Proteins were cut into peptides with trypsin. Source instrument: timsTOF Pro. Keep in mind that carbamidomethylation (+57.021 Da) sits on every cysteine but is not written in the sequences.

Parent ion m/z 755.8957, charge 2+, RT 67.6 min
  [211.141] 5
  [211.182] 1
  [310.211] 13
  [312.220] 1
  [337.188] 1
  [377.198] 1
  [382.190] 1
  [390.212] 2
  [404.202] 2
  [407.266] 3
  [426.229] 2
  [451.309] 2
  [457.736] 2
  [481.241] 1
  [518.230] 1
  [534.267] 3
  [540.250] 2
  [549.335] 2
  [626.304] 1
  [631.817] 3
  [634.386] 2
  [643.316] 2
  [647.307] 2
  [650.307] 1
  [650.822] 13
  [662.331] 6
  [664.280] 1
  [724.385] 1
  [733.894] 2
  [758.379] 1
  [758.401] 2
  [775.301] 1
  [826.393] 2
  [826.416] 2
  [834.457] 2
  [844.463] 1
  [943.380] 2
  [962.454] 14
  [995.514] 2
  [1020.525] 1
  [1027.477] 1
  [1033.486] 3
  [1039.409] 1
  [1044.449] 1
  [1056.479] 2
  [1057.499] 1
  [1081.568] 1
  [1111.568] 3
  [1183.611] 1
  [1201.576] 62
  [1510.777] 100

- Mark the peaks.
  b2 = 211.141 | b3 = 310.211 | b4 = 407.266 | y5 = 534.267 | b6 = 549.335 | b12^2+ = 626.304 | y12^2+ = 650.822 | y6 = 662.331 | y8 = 962.454 | y9 = 1033.486 | y11 = 1201.576 | precursor = 1510.777

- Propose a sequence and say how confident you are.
  * PIVPAAHYQCGGIK	99%